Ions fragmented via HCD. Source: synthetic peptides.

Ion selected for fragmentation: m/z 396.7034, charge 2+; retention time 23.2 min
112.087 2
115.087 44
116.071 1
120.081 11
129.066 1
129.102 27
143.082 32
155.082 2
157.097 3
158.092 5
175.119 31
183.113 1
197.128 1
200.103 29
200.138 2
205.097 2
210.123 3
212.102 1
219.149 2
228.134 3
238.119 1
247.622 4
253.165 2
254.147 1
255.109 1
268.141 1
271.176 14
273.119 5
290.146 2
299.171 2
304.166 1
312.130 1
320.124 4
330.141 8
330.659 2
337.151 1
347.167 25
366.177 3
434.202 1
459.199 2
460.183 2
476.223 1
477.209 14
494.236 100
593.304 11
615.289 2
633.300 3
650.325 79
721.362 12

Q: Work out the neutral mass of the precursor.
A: The calculation (m/z − 1.00728) × 2 returns 791.392 Da.

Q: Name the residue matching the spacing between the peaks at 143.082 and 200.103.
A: The peaks are 57.021 apart, matching glycine (G) with residue mass 57.021.

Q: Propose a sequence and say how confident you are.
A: AAGVFGDR (confident, 99%)

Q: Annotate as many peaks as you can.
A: 175.119 [y(1)]; 290.146 [y(2)]; 347.167 [y(3)]; 494.236 [y(4)]; 247.622 [y(4)^2]; 593.304 [y(5)]; 650.325 [y(6)]; 721.362 [y(7)]; 143.082 [b(2)]; 200.103 [b(3)]; 299.171 [b(4)]; 158.092 [y(1)-17]; 273.119 [y(2)-17]; 330.141 [y(3)-17]; 476.223 [y(4)-18]; 477.209 [y(4)-17]; 633.300 [y(6)-17]; 115.087 [a(2)]; 271.176 [a(4)]; 129.066 [internal AG]; 129.102 [internal GV-28]; 157.097 [internal GV]; 205.097 [internal FG]; 228.134 [internal AGV]; 304.166 [internal GVF]; 320.124 [internal FGD]; 112.087 [Imm-R-17]; 120.081 [Imm-F]